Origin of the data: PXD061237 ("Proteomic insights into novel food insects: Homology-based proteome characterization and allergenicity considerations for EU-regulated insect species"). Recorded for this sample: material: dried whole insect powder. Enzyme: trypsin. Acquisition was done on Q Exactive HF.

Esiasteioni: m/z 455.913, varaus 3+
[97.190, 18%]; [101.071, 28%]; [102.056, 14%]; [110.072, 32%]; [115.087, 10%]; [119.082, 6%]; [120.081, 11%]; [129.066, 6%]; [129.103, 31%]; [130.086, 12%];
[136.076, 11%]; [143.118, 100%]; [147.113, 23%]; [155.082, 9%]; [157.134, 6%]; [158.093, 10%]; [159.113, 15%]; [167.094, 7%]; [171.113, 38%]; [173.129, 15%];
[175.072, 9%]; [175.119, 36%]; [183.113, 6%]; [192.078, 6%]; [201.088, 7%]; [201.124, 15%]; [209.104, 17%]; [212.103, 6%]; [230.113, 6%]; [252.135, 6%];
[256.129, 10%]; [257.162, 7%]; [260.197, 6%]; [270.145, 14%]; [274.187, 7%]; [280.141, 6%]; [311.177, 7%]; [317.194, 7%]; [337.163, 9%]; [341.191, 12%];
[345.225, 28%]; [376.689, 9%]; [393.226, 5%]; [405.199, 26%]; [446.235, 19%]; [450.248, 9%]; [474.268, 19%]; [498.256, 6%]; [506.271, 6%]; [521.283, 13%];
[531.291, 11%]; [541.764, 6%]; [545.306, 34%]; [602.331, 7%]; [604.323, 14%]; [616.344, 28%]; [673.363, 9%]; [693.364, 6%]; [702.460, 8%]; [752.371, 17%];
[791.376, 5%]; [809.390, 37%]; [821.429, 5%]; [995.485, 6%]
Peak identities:
- y1 +K, 147.113
- y2 +H[Carbamidomethyl], 341.191
- y6, 752.371
- y6^2, 376.689
- y7 +G, 809.390
- y7^2, 405.199
- y9 +SV, 995.485
- y9^2, 498.256
- y10^2 +S, 541.764
- b2 +AV, 171.113
- y1-H2O, 129.103
- y1-NH3, 130.086
- y7-H2O, 791.376
- a2, 143.118
- imm(E), 102.056
- imm(H), 110.072
Rank 1: AVLSSVGPNEAH[Carbamidomethyl]K, very likely, 90%
PTMs: carbamidomethylation on H12; Elemental formula: C58H96N18O20; Cleavages seen: 7 of 12; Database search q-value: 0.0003; Observed mass: 1364.717 Da; Order not shown by the fragments: A1-V2, S5-V6, P8-A11